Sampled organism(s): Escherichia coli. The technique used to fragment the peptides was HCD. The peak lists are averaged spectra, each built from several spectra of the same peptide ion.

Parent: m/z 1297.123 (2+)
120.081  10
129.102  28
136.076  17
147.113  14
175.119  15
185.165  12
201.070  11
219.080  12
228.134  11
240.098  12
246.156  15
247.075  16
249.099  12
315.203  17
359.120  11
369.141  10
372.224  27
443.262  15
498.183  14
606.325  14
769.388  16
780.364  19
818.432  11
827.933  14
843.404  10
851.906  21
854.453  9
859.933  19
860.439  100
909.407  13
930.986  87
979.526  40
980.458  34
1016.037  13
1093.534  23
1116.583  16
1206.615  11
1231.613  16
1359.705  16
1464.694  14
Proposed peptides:
1. M[Oxidation]DNGEGLPQYIKDHPIYYAGPAK [0.99]
PTMs: oxidation on M1
Calculated mass: 2592.2319 Da
Bond coverage: 13 of 22
Protein: Fumarate hydratase class I, aerobic (fumA, P0AC33)
Protein's organism: Escherichia coli
Peak annotations:
120.081  10 (?)
129.102  28 (y1-H2O)
136.076  17 (immonium Y)
147.113  14 (y1)
175.119  15 (?)
185.165  12 (?)
201.070  11 (?)
219.080  12 (?)
228.134  11 (?)
240.098  12 (?)
246.156  15 (?)
247.075  16 (?)
249.099  12 (?)
315.203  17 (y3)
359.120  11 (?)
369.141  10 (?)
372.224  27 (y4)
443.262  15 (y5)
498.183  14 (?)
606.325  14 (y6)
769.388  16 (y7)
780.364  19 (?)
818.432  11 (y14^2+)
827.933  14 (?)
843.404  10 (?)
851.906  21 (?)
854.453  9 (?)
859.933  19 (?)
860.439  100 (?)
909.407  13 (?)
930.986  87 (y16^2+)
979.526  40 (y9)
980.458  34 (?)
1016.037  13 (y18^2+)
1093.534  23 (?)
1116.583  16 (y10)
1206.615  11 (?)
1231.613  16 (y11)
1359.705  16 (y12)
1464.694  14 (?)